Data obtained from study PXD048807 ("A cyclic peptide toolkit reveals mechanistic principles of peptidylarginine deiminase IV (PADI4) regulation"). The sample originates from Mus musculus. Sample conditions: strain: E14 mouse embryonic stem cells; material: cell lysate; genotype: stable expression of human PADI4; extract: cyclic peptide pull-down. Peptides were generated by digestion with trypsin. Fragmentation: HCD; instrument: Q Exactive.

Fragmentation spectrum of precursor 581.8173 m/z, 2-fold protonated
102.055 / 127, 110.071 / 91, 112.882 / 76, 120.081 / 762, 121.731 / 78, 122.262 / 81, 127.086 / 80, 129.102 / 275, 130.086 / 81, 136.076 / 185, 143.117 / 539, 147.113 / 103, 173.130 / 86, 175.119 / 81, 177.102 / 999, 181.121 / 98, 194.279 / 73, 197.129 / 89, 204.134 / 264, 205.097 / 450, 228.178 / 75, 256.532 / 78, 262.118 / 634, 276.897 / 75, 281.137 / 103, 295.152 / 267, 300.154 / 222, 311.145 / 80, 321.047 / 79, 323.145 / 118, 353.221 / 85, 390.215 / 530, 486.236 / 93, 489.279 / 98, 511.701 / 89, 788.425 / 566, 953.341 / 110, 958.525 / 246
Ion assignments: 102.055 -> Imm-E; 120.081 -> Imm-F; 129.102 -> y1-H2O; 130.086 -> y1-NH3; 147.113 -> y1; 177.102 -> a2; 204.134 -> y2; 205.097 -> b2; 262.118 -> b3; 300.154 -> internal-IGE; 390.215 -> y3; 489.279 -> y4; 788.425 -> y7; 958.525 -> y9
ID: GFGIGELVWGK
How sure: 0.99
Mods: none
Molecular formula: C56H83N13O14
Calculated monoisotopic mass: 1161.6182 Da
Error: +1.5 ppm
Cleavages seen: 7 of 10
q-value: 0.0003
From protein: DNA (cytosine-5)-methyltransferase 3A (Dnmt3a, O88508)
Location: 285-295
Organism: Mus musculus
Neutral mass: 1161.620 Da
Order not fixed by the main ion series: G1-F2, G5-L7